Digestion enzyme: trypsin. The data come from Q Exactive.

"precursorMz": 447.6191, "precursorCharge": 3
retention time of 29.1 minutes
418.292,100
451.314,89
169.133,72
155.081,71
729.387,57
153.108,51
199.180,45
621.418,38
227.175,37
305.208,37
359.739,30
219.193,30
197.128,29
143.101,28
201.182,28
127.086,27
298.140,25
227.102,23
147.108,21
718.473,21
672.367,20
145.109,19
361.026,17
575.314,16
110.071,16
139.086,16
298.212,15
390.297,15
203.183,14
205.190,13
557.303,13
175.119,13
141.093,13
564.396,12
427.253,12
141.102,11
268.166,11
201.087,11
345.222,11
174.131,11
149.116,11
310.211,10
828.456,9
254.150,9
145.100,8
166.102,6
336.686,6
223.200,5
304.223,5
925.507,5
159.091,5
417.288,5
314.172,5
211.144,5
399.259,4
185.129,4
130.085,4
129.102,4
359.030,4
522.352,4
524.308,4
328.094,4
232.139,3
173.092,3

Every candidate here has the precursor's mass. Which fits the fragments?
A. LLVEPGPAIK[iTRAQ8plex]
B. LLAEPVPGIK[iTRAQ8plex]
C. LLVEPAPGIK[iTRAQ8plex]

Candidate B: LLAEPVPGIK[iTRAQ8plex]. In terms of matched b and y ions, the counts are 3 for A, 9 for B and 6 for C.

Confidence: confident
Labelled peaks: 451.314 is y1, 199.180 is a2, 621.418 is y3, 227.175 is b2, 359.739 is y4++, 298.140 is internal-AEP, 718.473 is y4, 298.212 is b3, 564.396 is y2, 427.253 is b4, 268.166 is internal-PGI, 254.150 is internal-VPG, 314.172 is internal-LAE, 399.259 is a4, 524.308 is b5